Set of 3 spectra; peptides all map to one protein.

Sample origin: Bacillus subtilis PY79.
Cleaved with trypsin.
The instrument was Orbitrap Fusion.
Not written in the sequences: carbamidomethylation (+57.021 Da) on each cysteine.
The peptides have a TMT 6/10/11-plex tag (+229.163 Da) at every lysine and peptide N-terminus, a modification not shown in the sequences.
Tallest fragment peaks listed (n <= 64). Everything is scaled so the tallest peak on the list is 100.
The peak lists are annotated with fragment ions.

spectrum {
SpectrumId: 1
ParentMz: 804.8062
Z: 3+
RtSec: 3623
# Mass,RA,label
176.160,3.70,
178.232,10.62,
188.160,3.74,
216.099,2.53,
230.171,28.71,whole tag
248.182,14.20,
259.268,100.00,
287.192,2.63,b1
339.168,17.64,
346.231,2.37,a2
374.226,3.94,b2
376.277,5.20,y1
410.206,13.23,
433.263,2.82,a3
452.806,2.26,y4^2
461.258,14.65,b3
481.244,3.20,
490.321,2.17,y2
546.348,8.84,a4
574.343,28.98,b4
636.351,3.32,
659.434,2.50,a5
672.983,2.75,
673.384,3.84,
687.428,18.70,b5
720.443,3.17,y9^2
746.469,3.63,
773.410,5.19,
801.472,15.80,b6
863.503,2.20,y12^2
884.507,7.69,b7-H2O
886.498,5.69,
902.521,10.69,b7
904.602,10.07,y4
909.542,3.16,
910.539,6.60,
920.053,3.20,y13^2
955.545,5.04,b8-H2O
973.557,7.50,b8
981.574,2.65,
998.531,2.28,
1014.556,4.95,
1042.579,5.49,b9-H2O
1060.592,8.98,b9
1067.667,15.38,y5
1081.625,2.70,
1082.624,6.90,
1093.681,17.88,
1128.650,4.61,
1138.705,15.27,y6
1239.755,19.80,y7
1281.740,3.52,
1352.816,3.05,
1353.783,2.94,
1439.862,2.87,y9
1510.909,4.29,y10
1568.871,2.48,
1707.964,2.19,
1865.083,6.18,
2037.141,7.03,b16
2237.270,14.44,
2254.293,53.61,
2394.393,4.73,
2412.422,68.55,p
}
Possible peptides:
1) GSSIINTASITAYKGNK: 0.99

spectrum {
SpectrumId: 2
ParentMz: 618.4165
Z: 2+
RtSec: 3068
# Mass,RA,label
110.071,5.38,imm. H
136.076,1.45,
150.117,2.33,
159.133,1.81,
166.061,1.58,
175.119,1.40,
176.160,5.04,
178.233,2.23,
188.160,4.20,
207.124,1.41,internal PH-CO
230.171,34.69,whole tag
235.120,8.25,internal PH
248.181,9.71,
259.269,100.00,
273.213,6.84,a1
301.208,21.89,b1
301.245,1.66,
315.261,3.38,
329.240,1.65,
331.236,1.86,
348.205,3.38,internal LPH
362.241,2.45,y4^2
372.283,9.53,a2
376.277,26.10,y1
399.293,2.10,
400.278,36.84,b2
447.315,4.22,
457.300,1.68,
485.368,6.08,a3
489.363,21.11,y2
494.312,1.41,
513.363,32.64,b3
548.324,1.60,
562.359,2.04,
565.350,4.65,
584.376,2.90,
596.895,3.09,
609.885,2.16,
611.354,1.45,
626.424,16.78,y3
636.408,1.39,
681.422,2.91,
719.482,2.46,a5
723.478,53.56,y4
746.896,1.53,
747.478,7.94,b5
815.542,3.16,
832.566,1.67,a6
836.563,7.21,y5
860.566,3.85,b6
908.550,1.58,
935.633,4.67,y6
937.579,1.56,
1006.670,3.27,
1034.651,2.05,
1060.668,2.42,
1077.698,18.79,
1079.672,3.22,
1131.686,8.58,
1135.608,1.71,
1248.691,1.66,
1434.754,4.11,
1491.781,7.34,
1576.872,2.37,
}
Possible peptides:
1) AVLPHLK: 0.99

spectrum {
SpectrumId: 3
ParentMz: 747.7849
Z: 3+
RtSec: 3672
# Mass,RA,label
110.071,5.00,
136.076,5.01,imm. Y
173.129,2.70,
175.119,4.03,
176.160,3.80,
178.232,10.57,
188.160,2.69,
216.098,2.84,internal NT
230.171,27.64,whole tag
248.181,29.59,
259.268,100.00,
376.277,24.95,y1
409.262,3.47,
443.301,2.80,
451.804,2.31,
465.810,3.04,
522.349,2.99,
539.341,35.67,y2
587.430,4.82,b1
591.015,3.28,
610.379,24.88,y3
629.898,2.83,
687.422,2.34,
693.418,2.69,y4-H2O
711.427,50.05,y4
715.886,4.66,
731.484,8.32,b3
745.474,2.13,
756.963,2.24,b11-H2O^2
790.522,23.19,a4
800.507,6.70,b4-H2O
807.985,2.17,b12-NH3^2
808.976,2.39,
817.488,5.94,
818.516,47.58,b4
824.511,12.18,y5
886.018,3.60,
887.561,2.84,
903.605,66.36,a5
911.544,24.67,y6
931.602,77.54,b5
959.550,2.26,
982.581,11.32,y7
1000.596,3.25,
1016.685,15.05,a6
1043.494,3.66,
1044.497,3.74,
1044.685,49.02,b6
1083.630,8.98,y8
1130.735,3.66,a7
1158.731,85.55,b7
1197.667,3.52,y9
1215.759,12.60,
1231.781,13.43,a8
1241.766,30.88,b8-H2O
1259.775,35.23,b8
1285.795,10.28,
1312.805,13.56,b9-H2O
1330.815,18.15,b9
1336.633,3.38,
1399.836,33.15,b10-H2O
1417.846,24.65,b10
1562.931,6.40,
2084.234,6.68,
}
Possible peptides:
1) KGSSIINTASITAYK: 0.99

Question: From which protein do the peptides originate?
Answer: Uncharacterized oxidoreductase YhxC (yhxC, P40397).

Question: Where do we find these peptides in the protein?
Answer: AVLPHLK (161-167), KGSSIINTASITAYK (168-182), GSSIINTASITAYKGNK (169-185).

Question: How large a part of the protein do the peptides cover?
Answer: Coverage = 25/285 residues = 9%.